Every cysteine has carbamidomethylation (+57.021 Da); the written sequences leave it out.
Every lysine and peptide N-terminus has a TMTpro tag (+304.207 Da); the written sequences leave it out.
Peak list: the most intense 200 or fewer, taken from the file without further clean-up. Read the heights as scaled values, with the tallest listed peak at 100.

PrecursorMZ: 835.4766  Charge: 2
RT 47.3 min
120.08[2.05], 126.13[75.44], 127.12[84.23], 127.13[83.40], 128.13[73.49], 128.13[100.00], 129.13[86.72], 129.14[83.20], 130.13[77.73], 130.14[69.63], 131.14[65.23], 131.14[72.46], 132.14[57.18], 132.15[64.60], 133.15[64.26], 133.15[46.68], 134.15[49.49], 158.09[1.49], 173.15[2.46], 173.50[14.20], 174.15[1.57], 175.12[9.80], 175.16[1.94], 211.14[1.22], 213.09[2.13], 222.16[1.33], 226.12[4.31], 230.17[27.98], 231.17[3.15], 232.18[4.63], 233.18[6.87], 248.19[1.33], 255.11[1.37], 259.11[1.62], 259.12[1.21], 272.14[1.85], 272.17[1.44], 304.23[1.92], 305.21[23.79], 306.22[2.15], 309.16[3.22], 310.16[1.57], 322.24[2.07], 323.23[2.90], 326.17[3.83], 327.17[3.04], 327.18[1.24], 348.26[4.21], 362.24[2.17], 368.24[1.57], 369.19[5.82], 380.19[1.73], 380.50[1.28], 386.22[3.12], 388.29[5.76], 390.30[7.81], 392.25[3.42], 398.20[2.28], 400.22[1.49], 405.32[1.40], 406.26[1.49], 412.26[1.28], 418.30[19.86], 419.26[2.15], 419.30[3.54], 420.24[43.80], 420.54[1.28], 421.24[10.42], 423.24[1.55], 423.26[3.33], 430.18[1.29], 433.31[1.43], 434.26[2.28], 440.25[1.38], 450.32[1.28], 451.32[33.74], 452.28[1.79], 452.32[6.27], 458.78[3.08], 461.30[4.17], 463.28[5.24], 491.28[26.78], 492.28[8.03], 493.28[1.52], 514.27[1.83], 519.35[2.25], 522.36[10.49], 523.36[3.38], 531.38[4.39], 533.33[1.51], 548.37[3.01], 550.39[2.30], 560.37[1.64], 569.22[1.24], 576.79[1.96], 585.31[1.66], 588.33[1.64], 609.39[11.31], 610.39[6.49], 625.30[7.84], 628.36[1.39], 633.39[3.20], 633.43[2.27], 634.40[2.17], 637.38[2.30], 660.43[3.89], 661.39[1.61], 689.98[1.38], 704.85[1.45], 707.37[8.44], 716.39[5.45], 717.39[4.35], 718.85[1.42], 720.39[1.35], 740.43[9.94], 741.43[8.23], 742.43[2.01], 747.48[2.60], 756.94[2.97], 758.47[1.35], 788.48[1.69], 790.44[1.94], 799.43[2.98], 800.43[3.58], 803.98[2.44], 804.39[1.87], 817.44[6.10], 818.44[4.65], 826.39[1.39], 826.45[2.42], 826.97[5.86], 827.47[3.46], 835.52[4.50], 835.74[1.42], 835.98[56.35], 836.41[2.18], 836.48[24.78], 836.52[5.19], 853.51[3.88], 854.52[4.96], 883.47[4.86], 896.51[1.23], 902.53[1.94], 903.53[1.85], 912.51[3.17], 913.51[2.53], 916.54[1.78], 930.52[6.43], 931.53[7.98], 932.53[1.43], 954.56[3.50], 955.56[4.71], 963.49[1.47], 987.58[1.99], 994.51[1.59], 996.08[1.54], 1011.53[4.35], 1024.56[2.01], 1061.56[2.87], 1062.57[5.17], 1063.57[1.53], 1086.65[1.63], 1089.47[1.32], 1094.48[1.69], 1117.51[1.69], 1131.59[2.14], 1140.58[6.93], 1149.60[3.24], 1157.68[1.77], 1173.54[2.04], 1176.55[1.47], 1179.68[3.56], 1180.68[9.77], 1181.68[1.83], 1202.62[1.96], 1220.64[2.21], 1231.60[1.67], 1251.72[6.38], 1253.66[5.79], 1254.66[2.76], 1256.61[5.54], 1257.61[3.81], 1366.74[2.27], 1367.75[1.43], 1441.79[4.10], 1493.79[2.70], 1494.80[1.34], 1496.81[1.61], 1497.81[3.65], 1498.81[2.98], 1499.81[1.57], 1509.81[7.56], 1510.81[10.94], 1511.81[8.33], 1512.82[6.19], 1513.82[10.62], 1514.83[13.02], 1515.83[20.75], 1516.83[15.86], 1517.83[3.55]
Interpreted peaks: y1 +K (451.32) | y2 +A (522.36) | y3 +S (609.39) | y4 +M (740.43) | y5 +I (853.51) | y6 +T (954.56) | y8 +PQ (1179.68) | b1 +D (420.24) | b2 +A (491.28) | b3 +P (588.33) | b4 +Q (716.39) | b5 +T (817.44) | b6 +I (930.52) | b7 +M (1061.56) | y1-H2O (433.31) | b5-H2O (799.43) | b6-H2O (912.51) | a1 (392.25) | a2 (463.28) | a6 (902.53) | int. PQT-H2O (309.16) | int. PQT (327.17) | int. APQT (398.20) | int. PQTI (440.25) | intact tag (305.21) | tag reporter (126.13) | tag reporter (127.12) | tag reporter (127.13) | tag reporter (128.13) | tag reporter (128.13) | tag reporter (129.13) | tag reporter (129.14) | tag reporter (130.13) | tag reporter (130.14) | tag reporter (131.14) | tag reporter (131.14) | tag reporter (132.14) | tag reporter (132.15) | tag reporter (133.15) | tag reporter (133.15) | tag reporter (134.15) | intact tag 13C (306.22) | int. PQT-H2O 13C (310.16) | b1 13C (421.24) | y1 13C (452.32) | b2 13C (492.28) | b2 13C2 (493.28) | y2 13C (523.36) | y3 13C (610.39) | b4 13C (717.39) | y4 13C (741.43) | y4 13C2 (742.43) | b5 13C (818.44) | a6 13C (903.53) | b6-H2O 13C (913.51)
Possible sequences:
- DAPQTIMSAK	confident
PTMs: only the fixed ones | Calculated mass: 1668.9366 Da | Error: +1.2 ppm | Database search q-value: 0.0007 | Neutral mass: 1668.939 Da | Order taken from the database: none

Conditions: Sample origin: Rattus norvegicus. Proteins were cut into peptides with trypsin. The mass spectrometer used was Orbitrap Fusion, with HCD as the fragmentation method.